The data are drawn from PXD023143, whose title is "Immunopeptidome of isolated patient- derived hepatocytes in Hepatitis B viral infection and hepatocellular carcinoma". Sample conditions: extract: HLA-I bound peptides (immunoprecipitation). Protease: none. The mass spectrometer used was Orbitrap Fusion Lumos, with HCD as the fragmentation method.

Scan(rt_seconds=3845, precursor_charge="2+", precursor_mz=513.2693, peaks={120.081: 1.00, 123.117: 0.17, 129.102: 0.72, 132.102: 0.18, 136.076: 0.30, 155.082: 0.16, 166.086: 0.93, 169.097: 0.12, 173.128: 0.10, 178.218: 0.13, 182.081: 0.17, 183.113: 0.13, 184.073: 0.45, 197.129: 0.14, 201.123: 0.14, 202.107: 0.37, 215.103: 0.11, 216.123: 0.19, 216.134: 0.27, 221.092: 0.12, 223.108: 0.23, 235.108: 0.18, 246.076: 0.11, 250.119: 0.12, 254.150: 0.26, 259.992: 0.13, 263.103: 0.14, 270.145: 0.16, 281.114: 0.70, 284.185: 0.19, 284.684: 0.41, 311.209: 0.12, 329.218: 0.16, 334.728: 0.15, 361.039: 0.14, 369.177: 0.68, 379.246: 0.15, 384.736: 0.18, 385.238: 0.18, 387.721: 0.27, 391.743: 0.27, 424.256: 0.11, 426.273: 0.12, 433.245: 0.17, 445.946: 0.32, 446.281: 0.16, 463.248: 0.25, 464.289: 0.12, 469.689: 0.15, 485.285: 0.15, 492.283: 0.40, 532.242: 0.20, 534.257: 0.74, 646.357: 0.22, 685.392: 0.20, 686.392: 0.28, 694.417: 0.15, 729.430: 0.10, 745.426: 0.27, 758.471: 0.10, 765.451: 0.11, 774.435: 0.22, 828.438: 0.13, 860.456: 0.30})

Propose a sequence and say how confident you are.
SKIYPGVDF
How sure: firm

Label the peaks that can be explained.
166.086  y1
281.114  y2
534.257  y5
216.134  b2
329.218  b3
492.283  b4
646.357  b6
745.426  b7
860.456  b8
263.103  y2-H2O
311.209  b3-H2O
464.289  a4
254.150  internal PGV
369.177  internal PGVD
120.081  imm F
136.076  imm Y

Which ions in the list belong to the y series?
y1, y2 and y5.